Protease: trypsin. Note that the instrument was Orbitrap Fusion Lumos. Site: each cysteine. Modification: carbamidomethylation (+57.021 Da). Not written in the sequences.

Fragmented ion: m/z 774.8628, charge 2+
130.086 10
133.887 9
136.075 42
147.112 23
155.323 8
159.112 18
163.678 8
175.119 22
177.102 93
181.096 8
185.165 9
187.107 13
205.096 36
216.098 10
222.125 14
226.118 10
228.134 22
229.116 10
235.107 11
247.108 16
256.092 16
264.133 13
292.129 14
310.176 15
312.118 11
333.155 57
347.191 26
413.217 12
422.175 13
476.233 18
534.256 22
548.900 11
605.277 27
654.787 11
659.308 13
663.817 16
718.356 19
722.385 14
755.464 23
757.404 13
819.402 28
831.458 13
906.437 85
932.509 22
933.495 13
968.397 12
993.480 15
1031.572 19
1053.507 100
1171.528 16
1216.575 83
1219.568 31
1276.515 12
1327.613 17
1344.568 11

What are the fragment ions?
147.112 y1+
347.191 y3+
476.233 y4+
605.277 y5+
718.356 y6+
819.402 y7+
906.437 y8+
1053.507 y9+
1216.575 y10+
205.096 b2+
333.155 b3+
130.086 y1-NH3+
1327.613 y11-NH3+
663.817 y11-H2O++
177.102 a2+
235.107 FS internal
264.133 QY-CO internal
292.129 QY internal
136.075 Imm-Y

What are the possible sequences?
GFQYFSTLEEAEK
Confidence: very high

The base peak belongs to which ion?
m/z 1053.507: y9+, the last 9 residues (FSTLEEAEK), charge 1+.

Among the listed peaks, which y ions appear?
y1, y3, y4, y5, y6, y7, y8, y9 and y10.